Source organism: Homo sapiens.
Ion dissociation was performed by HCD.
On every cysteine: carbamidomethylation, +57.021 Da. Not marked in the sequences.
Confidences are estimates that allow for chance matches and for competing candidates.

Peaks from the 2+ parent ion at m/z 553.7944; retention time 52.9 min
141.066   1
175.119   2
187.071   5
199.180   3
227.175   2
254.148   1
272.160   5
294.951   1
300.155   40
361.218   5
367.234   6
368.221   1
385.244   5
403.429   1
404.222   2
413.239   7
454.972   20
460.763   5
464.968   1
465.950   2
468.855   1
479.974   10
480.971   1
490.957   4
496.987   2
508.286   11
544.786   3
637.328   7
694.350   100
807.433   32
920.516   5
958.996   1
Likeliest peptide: ADLLGEFSVR
Posterior probability: 99%
Mods: none | Mass error: -2.3 ppm | Intensity explained: 82% | Cleavages seen: 7 of 9 | Protein's organism: Homo sapiens | Measured neutral mass: 1105.574 Da
Peak annotations: 175.12: y1; 361.22: y3; 508.29: y4; 637.33: y5; 694.35: y6; 807.43: y7; 404.22: y7++; 920.52: y8; 460.76: y8++; 187.07: b2; 300.16: b3; 413.24: b4; 272.16: a3; 385.24: a4; 544.79: p-H2O++; 199.18: internal LL-CO; 227.18: internal LL